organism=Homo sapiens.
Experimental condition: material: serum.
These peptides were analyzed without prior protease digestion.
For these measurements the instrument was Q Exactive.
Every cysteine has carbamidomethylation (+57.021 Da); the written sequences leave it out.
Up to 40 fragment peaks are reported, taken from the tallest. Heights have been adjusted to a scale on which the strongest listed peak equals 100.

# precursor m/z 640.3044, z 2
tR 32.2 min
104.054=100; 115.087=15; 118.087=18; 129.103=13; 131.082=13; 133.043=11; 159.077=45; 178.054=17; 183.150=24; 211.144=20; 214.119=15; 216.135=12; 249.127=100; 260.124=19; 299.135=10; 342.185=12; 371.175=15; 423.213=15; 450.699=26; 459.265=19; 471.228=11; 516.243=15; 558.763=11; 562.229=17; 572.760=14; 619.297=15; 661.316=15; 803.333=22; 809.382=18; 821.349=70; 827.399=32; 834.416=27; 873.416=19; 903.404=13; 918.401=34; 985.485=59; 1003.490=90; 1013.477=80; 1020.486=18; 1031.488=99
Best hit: TGTGESKCPLMV
Confidence: high
Mods: only the fixed ones
Elemental formula: C52H90N14O19S2
Monoisotopic mass: 1278.5948 Da
Intensity explained: 79%
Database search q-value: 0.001
Protein match: Transthyretin (TTR, P02766)
Location: 23-34
Organism: Homo sapiens
Neutral mass: 1278.594 Da
Annotated peaks: imm. M = 104.054; y1 = 118.087; a2 = 131.082; imm. C(cam) = 133.043; b2 = 159.077; internal PL-CO = 183.150; internal PL = 211.144; internal SK = 216.135; y2 = 249.127; b3 = 260.124; b4-H2O = 299.135; internal PLM = 342.185; internal CPL = 371.175; b9-H2O++ = 450.699; y4 = 459.265; b10++ = 516.243; b11-H2O++ = 572.760; y5 = 619.297; b7 = 661.316; b8-H2O = 803.333; b8 = 821.349; y7 = 834.416; b9 = 918.401; a10 = 1003.490; b10-H2O = 1013.477; y9 = 1020.486; b10 = 1031.488